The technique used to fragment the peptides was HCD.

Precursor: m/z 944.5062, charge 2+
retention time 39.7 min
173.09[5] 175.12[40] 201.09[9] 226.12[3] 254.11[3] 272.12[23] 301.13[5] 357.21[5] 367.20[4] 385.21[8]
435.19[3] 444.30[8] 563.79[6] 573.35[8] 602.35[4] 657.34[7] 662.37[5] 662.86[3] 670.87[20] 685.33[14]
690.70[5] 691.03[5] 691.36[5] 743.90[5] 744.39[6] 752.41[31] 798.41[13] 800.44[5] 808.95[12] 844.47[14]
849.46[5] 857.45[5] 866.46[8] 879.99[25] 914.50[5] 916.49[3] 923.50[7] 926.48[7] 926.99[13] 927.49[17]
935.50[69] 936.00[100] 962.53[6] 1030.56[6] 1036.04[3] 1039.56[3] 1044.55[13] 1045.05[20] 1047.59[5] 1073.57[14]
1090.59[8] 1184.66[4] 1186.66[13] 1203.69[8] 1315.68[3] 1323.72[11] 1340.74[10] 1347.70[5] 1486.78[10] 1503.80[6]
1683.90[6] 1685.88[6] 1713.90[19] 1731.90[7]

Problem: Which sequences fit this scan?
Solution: EAAIYHLQLFEELRR
Confidence: 0.99

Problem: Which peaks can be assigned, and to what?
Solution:
mz,ion
173.09,a2
175.12,y1
201.09,b2
254.11,b3-H2O
272.12,b3
301.13,internal YH
357.21,a4
367.20,b4-H2O
385.21,b4
444.30,y3
573.35,y4
602.35,y9++
662.37,y10-NH3++
670.87,y10++
685.33,b6
743.90,y11-NH3++
744.39,y11-NH3++ isotope
752.41,y11++
798.41,b7
800.44,y12-NH3++
808.95,y12++
844.47,y13++
849.46,y6
857.45,b14++
879.99,y14++
926.48,b8
935.50,prec-H2O++
936.00,prec-NH3++
962.53,y7
1039.56,b9
1073.57,y8-NH3
1090.59,y8
1186.66,y9-NH3
1203.69,y9
1315.68,b11
1323.72,y10-NH3
1340.74,y10
1486.78,y11-NH3
1503.80,y11
1713.90,b14